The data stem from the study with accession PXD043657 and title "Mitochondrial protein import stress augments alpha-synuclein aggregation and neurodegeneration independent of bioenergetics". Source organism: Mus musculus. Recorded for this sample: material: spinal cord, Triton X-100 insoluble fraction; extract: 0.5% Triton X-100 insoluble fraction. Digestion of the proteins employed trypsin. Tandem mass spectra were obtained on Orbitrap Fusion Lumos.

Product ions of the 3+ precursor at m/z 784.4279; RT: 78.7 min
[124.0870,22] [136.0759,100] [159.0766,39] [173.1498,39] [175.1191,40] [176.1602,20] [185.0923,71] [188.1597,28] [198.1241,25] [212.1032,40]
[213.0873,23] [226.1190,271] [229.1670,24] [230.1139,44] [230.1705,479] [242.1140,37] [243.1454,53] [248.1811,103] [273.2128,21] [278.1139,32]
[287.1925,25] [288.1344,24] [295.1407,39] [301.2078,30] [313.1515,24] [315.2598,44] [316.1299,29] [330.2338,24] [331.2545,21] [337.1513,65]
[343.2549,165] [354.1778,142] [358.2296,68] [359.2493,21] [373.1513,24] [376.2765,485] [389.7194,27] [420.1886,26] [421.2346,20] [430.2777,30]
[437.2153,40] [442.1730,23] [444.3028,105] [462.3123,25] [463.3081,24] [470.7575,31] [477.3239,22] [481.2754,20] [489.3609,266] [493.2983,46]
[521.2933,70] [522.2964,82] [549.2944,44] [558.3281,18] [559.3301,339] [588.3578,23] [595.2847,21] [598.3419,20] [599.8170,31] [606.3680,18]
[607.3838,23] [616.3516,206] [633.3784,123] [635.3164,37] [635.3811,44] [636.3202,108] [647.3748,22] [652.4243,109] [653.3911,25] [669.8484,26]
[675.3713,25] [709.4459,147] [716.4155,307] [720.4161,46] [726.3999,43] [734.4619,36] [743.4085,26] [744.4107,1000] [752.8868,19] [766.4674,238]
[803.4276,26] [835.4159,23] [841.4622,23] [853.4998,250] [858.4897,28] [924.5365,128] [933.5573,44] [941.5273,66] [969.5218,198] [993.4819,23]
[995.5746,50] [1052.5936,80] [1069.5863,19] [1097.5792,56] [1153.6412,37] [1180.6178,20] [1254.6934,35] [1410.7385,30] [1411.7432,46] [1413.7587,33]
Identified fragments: 744.4107 = b5, 376.2765 = y1, 230.1705 = tag ion, 559.3301 = b3, 716.4155 = a5, 226.1190 = int. QP, 489.3609 = y2, 853.4998 = y6, 766.4674 = y5, 616.3516 = b4, 969.5218 = b7, 343.2549 = b1, 709.4459 = y4, 354.1778 = int. QPQ, 924.5365 = y7, 652.4243 = y3, 444.3028 = b2, 136.0759 = imm. Y, 1052.5936 = y9, 941.5273 = a7, 1097.5792 = b8, 995.5746 = y8, 315.2598 = a1, 230.1139 = int. QT, 726.3999 = b5-H2O, 212.1032 = int. QT-H2O, 159.0766 = int. TG, 1153.6412 = y10, 1254.6934 = y11, 278.1139 = int. GGY, 198.1241 = int. QP-CO, 841.4622 = b6, 588.3578 = a4, 359.2493 = y1-NH3, 1180.6178 = b9-H2O, 598.3419 = b4-H2O, 1069.5863 = a8
Possible peptides:
  (+229.16)-ITN(+0.98)GQPQQTTGAASGGYIK(+229.16), 99%
Modifications: a TMT 6/10/11-plex tag on the N-terminus, deamidation on N3 and a TMT 6/10/11-plex tag on K19; Formula: C96[13C]8H169N25[15N]2O34; Monoisotopic mass: 2350.2534 Da; Precursor mass error: +3.6 ppm; Bonds covered: 18 of 18; Species: Mus musculus; Order not shown by the fragments: none